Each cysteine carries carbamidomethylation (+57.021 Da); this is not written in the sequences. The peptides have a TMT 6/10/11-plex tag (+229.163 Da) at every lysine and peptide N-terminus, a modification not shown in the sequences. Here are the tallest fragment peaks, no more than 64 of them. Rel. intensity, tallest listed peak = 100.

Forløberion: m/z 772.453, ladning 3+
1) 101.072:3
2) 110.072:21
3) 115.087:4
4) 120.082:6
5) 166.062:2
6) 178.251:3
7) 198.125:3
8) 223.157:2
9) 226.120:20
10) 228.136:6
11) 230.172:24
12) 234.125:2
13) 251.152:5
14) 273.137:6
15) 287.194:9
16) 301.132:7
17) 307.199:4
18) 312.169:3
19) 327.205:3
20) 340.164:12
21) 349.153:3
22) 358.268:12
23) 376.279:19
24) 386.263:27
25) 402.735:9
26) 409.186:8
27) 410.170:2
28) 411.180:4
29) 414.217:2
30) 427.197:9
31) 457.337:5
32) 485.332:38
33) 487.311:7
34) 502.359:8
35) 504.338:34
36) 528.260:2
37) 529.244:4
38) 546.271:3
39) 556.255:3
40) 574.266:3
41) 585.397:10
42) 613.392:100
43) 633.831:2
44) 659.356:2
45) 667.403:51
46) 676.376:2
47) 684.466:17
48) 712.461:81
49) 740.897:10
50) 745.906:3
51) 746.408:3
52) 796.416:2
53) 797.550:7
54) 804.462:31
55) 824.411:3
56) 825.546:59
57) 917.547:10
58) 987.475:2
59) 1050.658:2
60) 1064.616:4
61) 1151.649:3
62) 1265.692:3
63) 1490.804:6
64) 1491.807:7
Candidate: GVVQVIPQNSFLHYQK
Assignment confidence: near certain, 99%
Cleavages seen: 14 of 15; Source protein: Purine operon repressor, PurR (Dhaf_0089, B8FY53); Protein positions: 262-277; Order not shown by the fragments: P7-Q8
Annotation: 613.392 = b4+, 712.461 = b5+, 825.546 = b6+, 667.403 = y3+, 485.332 = b3+, 504.338 = y2+, 804.462 = y4+, 386.263 = b2+, 230.172 = cleaved tag, 110.072 = imm(H), 226.120 = int PQ, 376.279 = y1+, 684.466 = a5+, 358.268 = a2+, 340.164 = int PQN, 917.547 = y5+, 585.397 = a4+, 287.194 = b1+, 402.735 = y4++, 427.197 = int PQNS, 487.311 = y2-NH3+, 797.550 = a6+, 1491.807 = y10+ M+1, 301.132 = int HY, 273.137 = int HY-CO, 228.136 = int VQ, 1490.804 = y10+, 120.082 = imm(F), 251.152 = int LH, 457.337 = a3+, 1064.616 = y6+, 746.408 = y10++ M+1, 198.125 = int PQ-CO, 101.072 = imm(Q), 1151.649 = y7+, 1265.692 = y8+, 327.205 = int VVQ, 574.266 = int PQNSF, 349.153 = int NSF, 745.906 = y10++, 414.217 = int LHY, 223.157 = int LH-CO, 1050.658 = b8+

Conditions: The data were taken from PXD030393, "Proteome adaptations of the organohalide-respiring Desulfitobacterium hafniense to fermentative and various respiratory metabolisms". Biological source: Desulfitobacterium hafniense DCB-2. Recorded for this sample: strain: DCB-2; material: cells; extract: OFF-Gel peptide fraction; fraction: 12. Digestion protease: trypsin. Run on Orbitrap Fusion Lumos, fragmented with HCD.